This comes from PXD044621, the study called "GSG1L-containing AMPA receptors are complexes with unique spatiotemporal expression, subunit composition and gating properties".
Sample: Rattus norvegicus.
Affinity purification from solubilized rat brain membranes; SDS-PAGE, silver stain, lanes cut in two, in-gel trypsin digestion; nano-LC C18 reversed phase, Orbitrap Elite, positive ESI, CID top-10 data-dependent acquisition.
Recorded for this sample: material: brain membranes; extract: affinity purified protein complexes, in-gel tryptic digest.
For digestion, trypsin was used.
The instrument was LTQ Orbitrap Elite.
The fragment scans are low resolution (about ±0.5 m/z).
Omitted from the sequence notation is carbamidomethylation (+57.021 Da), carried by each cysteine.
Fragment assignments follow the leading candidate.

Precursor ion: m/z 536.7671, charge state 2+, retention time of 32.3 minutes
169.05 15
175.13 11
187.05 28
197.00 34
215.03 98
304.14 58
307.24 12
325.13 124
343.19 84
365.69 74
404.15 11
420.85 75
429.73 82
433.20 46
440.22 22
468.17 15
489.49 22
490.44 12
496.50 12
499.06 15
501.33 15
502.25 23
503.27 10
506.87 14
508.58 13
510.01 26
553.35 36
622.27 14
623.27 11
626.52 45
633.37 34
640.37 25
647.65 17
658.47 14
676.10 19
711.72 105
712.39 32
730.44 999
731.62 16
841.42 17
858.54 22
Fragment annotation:
- 175.13: y1
- 304.14: y2
- 433.20: y3
- 633.37: y5
- 730.44: y6
- 365.69: y6++
- 858.54: y7
- 429.73: y7++
- 215.03: b2
- 343.19: b3
- 440.22: b4
- 553.35: b5
- 640.37: b6
- 502.25: y4-H2O
- 712.39: y6-H2O
- 420.85: y7-H2O++
- 197.00: b2-H2O
- 325.13: b3-H2O
- 187.05: a2
- 731.62: y6 13C
Proposed peptides:
1. [Formyl]-SVQPISEER: 65%
2. S[Formyl]VQPISEER: 20%
3. none of these: 15%
Measured neutral mass: 1071.520 Da